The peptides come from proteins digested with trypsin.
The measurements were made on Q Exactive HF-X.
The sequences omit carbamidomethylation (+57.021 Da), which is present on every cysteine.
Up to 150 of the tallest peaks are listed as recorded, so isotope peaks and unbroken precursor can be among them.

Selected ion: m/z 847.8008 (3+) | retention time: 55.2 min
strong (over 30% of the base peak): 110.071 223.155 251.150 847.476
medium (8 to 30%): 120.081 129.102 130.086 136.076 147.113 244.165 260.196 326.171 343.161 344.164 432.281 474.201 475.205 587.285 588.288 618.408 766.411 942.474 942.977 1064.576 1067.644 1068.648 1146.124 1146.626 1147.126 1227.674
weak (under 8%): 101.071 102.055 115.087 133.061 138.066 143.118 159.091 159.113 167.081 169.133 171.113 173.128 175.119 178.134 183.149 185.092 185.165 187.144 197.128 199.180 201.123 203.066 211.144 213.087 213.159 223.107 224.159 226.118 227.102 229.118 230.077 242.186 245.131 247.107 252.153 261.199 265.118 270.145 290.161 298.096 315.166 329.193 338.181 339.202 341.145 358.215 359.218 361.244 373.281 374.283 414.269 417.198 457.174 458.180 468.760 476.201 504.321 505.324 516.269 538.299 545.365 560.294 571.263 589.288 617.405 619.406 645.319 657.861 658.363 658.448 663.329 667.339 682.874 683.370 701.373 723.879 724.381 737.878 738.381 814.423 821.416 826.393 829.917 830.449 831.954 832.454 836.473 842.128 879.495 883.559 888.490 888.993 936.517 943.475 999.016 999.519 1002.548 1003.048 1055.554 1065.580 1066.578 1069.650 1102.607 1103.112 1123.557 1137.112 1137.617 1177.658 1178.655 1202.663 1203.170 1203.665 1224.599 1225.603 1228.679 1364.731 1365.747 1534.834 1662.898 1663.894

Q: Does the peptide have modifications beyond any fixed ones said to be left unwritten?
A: None to report.

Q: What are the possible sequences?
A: HISSLEVIGAGLHCPSPQLIATLK
Posterior probability: 99%

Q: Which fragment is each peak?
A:
101.071: Q immonium
102.055: E immonium
110.071: H immonium
129.102: y1-18
130.086: y1-17
143.118: int IG-28
147.113: y1
167.081: int PS-18
171.113: int IG
173.128: int IS-28
185.092: int PS
185.165: int VI-28
201.123: int IS
213.159: int VI
223.155: a2
224.159: a2 isotope
226.118: int PQ
229.118: int EV
242.186: y2-18
251.150: b2
252.153: b2 isotope
260.196: y2
261.199: y2 isotope
298.096: int HC
338.181: b3
339.202: int PQL
361.244: y3
414.269: y4-18
417.198: int SSLE
432.281: y4
468.760: b9^2+
538.299: b5
545.365: y5
657.861: b13^2+
658.363: b13^2+ isotope
658.448: y6
667.339: b6
682.874: y12^2+
683.370: y12^2+ isotope
737.878: b14^2+
738.381: b14^2+ isotope
766.411: b7
829.917: b16^2+
831.954: y16^2+
832.454: y16^2+ isotope
842.128: prec-17^3+
879.495: b8
883.559: y8
888.490: y17^2+
888.993: y17^2+ isotope
936.517: b9
942.474: b18^2+
942.977: b18^2+ isotope
943.475: b18^2+ 2nd isotope
999.016: b19^2+
999.519: b19^2+ isotope
1002.548: y19^2+
1003.048: y19^2+ isotope
1055.554: b20^2+
1064.576: b11
1065.580: b11 isotope
1066.578: b11 2nd isotope
1067.644: y10
1068.648: y10 isotope
1069.650: y10 2nd isotope
1102.607: y21^2+
1103.112: y21^2+ isotope
1137.112: y22-18^2+
1137.617: y22-18^2+ isotope
1146.124: y22^2+
1146.626: y22^2+ isotope
1147.126: y22^2+ 2nd isotope
1177.658: b12
1178.655: b12 isotope
1202.663: y23^2+
1203.170: y23^2+ isotope
1203.665: y23^2+ 2nd isotope
1227.674: y11
1228.679: y11 isotope
1364.731: y12
1534.834: y14
1662.898: y16
1663.894: y16 isotope

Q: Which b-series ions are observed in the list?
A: b2, b3, b5, b6, b7, b8, b9, b11, b12, b13, b14, b16, b18, b19 and b20.

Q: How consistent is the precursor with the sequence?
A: The m/z calculates to 847.8001, so the error is +0.8 ppm.

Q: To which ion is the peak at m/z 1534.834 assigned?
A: The peak at m/z 1534.834 belongs to y14, i.e. the last 14 residues (GLHCPSPQLIATLK), charge 1+.